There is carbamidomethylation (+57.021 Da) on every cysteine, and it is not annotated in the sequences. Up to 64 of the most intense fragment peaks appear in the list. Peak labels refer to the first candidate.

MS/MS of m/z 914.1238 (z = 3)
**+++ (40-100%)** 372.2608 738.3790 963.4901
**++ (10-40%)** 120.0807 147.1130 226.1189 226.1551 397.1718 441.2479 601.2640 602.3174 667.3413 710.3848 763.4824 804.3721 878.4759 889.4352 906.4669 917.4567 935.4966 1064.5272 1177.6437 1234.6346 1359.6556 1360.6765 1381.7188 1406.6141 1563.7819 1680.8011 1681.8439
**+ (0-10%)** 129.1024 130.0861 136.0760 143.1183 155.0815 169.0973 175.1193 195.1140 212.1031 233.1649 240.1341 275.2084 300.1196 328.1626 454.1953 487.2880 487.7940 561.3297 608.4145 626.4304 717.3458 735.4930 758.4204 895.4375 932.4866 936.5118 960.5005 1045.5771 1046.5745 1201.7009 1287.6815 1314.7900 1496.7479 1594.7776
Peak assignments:
147.1130 y1 +K
275.2084 y2 +K
372.2608 y3 +P
487.2880 y4 +D
602.3174 y5 +D
717.3458 y6 +D
804.3721 y7 +S
917.4567 y8 +L
1064.5272 y9 +F
1234.6346 y11 +GL
1680.8011 y15
889.4352 y16^2 +P
328.1626 b2 +[Acetyl]-ER
441.2479 b3 +I
667.3413 b5 +PE
738.3790 b6 +A
906.4669 b8 +PA
963.4901 b9 +G
1359.6556 b13
129.1024 y1-H2O
130.0861 y1-NH3
710.3848 a6
878.4759 a8
935.4966 a9
155.0815 int GP
169.0973 int AP
195.1140 int PP
226.1189 int PAG
226.1551 int PK
240.1341 int APA
300.1196 int PSD
397.1718 int PPSD
601.2640 int PPSDFG
120.0807 imm. F
Best hit: [Acetyl]-ERIPEAPAGPPSDFGLFLSDDDPKK
ID confidence: very strong
Other contenders: nothing close
PTMs: acetylation on the N-terminus; Formula: C123H186N30O41; Error: +3.8 ppm; Intensity explained: 73%; Protein match: Talin-1 (TLN1, Q9Y490); Organism: Homo sapiens; Stretches of unproven order: E1-R2, P4-E5, P7-A8, P11-D13, G15-L16

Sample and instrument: In terms of species, the sample is from Homo sapiens. The sample: clinical group: histologically normal; time: adult; material: platelets; extract: SDS-PAGE gel protein fractionation; method: gel fractionation, LTQ Orbitrap Elite; fraction: 01. Proteolytic enzyme: trypsin. Acquired with HCD fragmentation.